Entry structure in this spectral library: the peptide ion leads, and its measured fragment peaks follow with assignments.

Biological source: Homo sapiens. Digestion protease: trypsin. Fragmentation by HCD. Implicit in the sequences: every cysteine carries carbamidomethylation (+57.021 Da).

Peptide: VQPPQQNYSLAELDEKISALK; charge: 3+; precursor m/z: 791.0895
1) 117.10[92]
2) 129.10[61] (y1-H2O)
3) 130.09[33] (y1-NH3)
4) 136.08[28] (Y immonium)
5) 147.11[64] (y1)
6) 173.09[16] (int. AE-CO)
7) 194.08[36]
8) 200.14[23] (a2)
9) 201.09[28] (int. AE)
10) 211.11[106] (b2-NH3)
11) 226.12[20] (int. QP)
12) 228.14[249] (b2)
13) 310.18[19]
14) 331.23[19] (y3)
15) 394.75[16] (y7^2)
16) 399.18[25]
17) 418.27[63] (y4)
18) 451.23[17] (int. QPPQ)
19) 455.73[27]
20) 500.25[35]
21) 508.81[43] (y9^2)
22) 513.34[18] (y5-H2O)
23) 531.35[44] (y5)
24) 565.27[33] (int. PPQQN)
25) 573.33[27] (y10^2)
26) 608.84[21] (y11^2)
27) 644.68[15]
28) 659.45[38] (y6)
29) 683.03[64] (y18^3)
30) 709.39[31]
31) 709.71[26]
32) 710.38[27]
33) 715.38[1000] (y19^3)
34) 728.34[31] (int. PPQQNY)
35) 779.74[15]
36) 788.49[48] (y7)
37) 797.36[39]
38) 815.37[55]
39) 863.93[26]
40) 864.45[25]
41) 903.52[101] (y8)
42) 907.45[21]
43) 911.46[22]
44) 928.45[62]
45) 934.47[20]
46) 942.97[18]
47) 967.00[15] (y17-NH3^2)
48) 976.02[19]
49) 999.50[80]
50) 1000.02[18]
51) 1009.02[16]
52) 1016.60[55] (y9)
53) 1024.04[71] (y18^2)
54) 1024.54[101] (y18^2 M+1)
55) 1063.57[27] (y19-H2O^2)
56) 1064.07[46] (y19-NH3^2)
57) 1072.57[750] (y19^2)
58) 1128.54[82]
59) 1130.53[23]
60) 1145.65[56] (y10)
61) 1216.68[43] (y11)
62) 1241.62[22]
63) 1356.65[36]
64) 1485.70[34]
ID confidence: almost certain, 99%

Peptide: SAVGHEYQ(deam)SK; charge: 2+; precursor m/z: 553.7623
1) 101.11[53] (K immonium)
2) 110.07[342] (H immonium)
3) 120.08[161]
4) 129.10[617] (y1-H2O)
5) 130.09[257] (y1-NH3)
6) 131.08[332] (a2)
7) 136.08[126] (Y immonium)
8) 141.10[66]
9) 147.11[533] (y1)
10) 155.09[44]
11) 159.08[334] (b2)
12) 167.09[59] (int. GH-CO)
13) 175.12[122]
14) 186.12[100]
15) 194.23[111]
16) 195.09[59] (int. GH)
17) 204.14[310]
18) 209.14[184]
19) 213.12[66]
20) 216.13[69] (y2-H2O)
21) 234.15[444] (y2)
22) 237.14[300]
23) 243.14[116]
24) 258.15[82] (b3)
25) 263.10[122]
26) 273.16[62]
27) 291.17[1000]
28) 294.16[56] (int. VGH)
29) 310.18[292]
30) 311.18[386]
31) 324.13[71] (int. GHE)
32) 348.17[93]
33) 366.18[65]
34) 396.68[84] (y6^2)
35) 406.20[141]
36) 407.16[43]
37) 422.15[89]
38) 422.21[58]
39) 424.23[54] (a5)
40) 425.19[210] (y7^2)
41) 437.22[85]
42) 440.16[61]
43) 440.22[61]
44) 452.22[69] (b5)
45) 474.73[250] (y8^2)
46) 487.19[52] (int. GHEY)
47) 494.23[364]
48) 510.24[105] (y9^2)
49) 525.25[43]
50) 526.26[112] (y4)
51) 533.27[50]
52) 534.25[75]
53) 535.26[200]
54) 536.25[209]
55) 544.75[54] (p-H2O^2)
56) 581.27[74] (b6)
57) 616.24[111]
58) 655.30[155] (y5)
59) 715.31[59]
60) 744.33[83] (b7)
61) 792.36[115] (y6)
62) 849.38[497] (y7)
63) 873.38[117] (b8)
64) 948.45[160] (y8)
ID confidence: almost certain, 99%

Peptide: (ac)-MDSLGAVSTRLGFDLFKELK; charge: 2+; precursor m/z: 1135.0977
1) 120.08[230] (F immonium)
2) 129.10[558] (y1-H2O)
3) 146.06[104] (a1)
4) 147.11[172] (y1)
5) 174.06[222] (b1)
6) 240.13[96] (int. KE-H2O)
7) 258.14[87] (int. KE)
8) 260.20[255] (y2)
9) 276.17[201] (int. FK)
10) 289.08[353] (b2)
11) 348.12[194] (a3)
12) 358.11[558] (b3-H2O)
13) 371.23[565] (y3-H2O)
14) 376.12[537] (b3)
15) 389.24[354] (y3)
16) 405.21[91] (int. FKE)
17) 443.19[91]
18) 471.19[395] (b4-H2O)
19) 489.20[322] (b4)
20) 517.33[362] (y4)
21) 518.29[164]
22) 546.22[854] (b5)
23) 617.26[462] (b6)
24) 664.40[213] (y5)
25) 716.33[117] (b7)
26) 777.50[509]
27) 861.46[119]
28) 862.48[110] (y15^2)
29) 891.00[141] (y16^2)
30) 982.55[90] (y18-NH3^2)
31) 991.06[623] (y18^2)
32) 992.05[234]
33) 996.50[315] (b18-H2O^2)
34) 1004.52[120]
35) 1005.50[1000] (b18^2)
36) 1048.56[190]
37) 1060.50[201] (b10)
38) 1062.05[445] (b19^2)
39) 1071.05[191]
40) 1071.55[289]
41) 1096.60[95] (y9)
42) 1117.60[115]
43) 1126.09[438] (p-H2O^2)
44) 1126.59[720] (p-NH3^2)
45) 1165.64[146]
46) 1173.59[130] (b11)
47) 1204.64[95]
48) 1230.62[103] (b12)
49) 1264.70[121]
50) 1294.67[98]
51) 1377.68[114] (b13)
52) 1392.76[174]
53) 1407.76[103]
54) 1492.71[934] (b14)
55) 1521.80[97]
56) 1553.87[219] (y13)
57) 1605.79[359] (b15)
58) 1634.89[98]
59) 1652.92[125]
60) 1724.87[112] (a16)
61) 1752.86[417] (b16)
62) 1769.88[87]
63) 1781.00[160] (y16)
64) 1880.96[285] (b17)
ID confidence: almost certain, 99%